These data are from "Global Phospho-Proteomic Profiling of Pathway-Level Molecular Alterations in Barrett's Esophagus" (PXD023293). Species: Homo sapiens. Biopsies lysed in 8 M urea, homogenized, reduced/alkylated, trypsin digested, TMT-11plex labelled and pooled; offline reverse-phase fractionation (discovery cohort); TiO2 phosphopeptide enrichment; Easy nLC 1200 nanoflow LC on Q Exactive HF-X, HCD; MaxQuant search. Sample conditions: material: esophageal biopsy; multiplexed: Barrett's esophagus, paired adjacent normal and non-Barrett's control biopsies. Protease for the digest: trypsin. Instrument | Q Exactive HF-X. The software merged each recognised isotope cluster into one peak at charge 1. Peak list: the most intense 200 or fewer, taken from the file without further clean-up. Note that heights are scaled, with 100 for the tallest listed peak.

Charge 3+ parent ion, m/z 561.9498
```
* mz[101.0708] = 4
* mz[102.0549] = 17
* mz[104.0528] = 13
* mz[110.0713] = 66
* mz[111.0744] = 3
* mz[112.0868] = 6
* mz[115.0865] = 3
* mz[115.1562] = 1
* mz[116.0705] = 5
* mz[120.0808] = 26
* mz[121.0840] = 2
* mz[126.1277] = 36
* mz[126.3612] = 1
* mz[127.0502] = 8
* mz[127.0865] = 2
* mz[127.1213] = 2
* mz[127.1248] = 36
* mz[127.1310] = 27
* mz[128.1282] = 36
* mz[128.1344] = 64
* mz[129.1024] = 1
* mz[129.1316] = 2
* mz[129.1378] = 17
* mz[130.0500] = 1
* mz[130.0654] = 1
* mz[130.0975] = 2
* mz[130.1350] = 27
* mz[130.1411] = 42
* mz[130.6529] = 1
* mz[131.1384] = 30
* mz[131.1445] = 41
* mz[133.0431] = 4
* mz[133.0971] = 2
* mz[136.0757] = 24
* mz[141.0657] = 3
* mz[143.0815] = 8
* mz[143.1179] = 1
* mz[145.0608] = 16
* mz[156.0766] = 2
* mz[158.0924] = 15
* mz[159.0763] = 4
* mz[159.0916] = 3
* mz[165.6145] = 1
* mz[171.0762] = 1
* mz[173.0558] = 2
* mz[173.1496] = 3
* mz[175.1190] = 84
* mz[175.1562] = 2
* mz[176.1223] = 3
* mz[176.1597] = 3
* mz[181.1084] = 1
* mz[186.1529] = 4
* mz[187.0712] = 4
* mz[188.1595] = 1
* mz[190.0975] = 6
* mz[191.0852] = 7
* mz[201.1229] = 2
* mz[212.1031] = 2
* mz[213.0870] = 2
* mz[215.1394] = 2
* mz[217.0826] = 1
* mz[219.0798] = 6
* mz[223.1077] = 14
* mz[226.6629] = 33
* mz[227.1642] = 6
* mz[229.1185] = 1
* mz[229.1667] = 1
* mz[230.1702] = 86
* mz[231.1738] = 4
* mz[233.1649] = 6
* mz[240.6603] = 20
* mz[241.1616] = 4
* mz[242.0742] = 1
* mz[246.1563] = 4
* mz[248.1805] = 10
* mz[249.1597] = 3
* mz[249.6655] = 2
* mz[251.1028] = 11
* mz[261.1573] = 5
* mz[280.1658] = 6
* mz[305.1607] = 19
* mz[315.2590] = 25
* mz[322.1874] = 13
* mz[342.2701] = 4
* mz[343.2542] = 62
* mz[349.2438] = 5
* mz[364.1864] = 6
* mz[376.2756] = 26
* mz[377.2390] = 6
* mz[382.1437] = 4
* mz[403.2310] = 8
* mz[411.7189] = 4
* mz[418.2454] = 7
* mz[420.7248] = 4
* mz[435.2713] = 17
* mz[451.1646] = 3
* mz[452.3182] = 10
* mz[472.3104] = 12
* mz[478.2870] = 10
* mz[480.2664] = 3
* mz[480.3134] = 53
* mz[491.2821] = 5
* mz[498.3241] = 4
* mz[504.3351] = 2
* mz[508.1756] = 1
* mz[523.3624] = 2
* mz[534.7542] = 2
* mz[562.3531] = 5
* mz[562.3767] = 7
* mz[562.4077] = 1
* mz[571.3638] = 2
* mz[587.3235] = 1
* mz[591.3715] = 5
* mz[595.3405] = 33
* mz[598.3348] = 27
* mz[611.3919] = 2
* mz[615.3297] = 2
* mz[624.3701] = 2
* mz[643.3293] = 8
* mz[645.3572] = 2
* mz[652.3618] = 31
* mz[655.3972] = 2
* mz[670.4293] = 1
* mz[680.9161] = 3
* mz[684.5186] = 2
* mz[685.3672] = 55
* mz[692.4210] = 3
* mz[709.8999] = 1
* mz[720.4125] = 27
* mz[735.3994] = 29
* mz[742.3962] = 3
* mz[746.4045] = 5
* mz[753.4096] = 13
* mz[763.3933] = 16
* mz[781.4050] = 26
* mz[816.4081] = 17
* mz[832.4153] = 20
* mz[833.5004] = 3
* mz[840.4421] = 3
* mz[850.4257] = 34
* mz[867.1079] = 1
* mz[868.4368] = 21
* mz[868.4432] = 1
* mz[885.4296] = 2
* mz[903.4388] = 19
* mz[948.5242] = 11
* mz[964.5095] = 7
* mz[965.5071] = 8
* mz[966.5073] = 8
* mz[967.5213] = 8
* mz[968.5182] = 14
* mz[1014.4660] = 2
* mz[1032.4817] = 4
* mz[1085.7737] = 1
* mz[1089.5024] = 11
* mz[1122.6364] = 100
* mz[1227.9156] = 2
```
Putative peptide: [+229.1629]-IHN[+0.9840]GESMSYLFR
Est. probability: 99%
Mods: a TMT 6/10/11-plex tag on the N-terminus and deamidation on N3; Monoisotopic mass: 1682.8289 Da; Precursor error: -0.8 ppm; Share of listed intensity explained: 71%; Bond coverage: 11 of 11; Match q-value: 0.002; Species: Homo sapiens; Measured neutral mass: 1682.828 Da; Residues whose order the peaks leave open: none
Ion assignments: 230.17 = tag ion, 175.12 = y1, 110.07 = imm H, 128.13 = reporter, 343.25 = b1, 685.37 = y5, 480.31 = b2, 130.14 = reporter, 131.14 = reporter, 127.12 = reporter, 128.13 = reporter, 126.13 = reporter, 850.43 = b6-H2O, 595.34 = b3, 652.36 = b4, 131.14 = reporter, 127.13 = reporter, 598.33 = y4, 130.14 = reporter, 120.08 = imm F, 781.41 = b5, 315.26 = a1, 136.08 = imm Y, 868.44 = b6, 240.66 = b2^2+, 903.44 = y7, 305.16 = y2-NH3, 102.05 = imm E, 129.14 = reporter, 435.27 = y3, 816.41 = y6, 763.39 = b5-H2O, 145.06 = int N[+0.9840]G-CO, 158.09 = y1-NH3, 223.11 = int SY-CO, 322.19 = y2, 104.05 = imm M, 753.41 = a5, 1089.50 = y9, 251.10 = int SY, 452.32 = a2, 191.09 = int SM-CO, 418.25 = y3-NH3, 233.16 = int LF-CO, 364.19 = int SYL, 219.08 = int SM, 112.09 = imm R-NH3, 261.16 = int LF, 231.17 = tag ion M+1, 1032.48 = y8, 187.07 = int GE, 382.14 = int MSY, 241.16 = b2^2+ M+1, 159.08 = int GE-CO, 840.44 = a6, 176.12 = y1 M+1, 111.07 = imm H M+1, 173.06 = int N[+0.9840]G, 129.13 = reporter, 624.37 = a4, 127.12 = reporter, 121.08 = imm F M+1, 1014.47 = y8-H2O, 534.75 = b8-H2O^2+, 885.43 = y7-H2O, 217.08 = int ES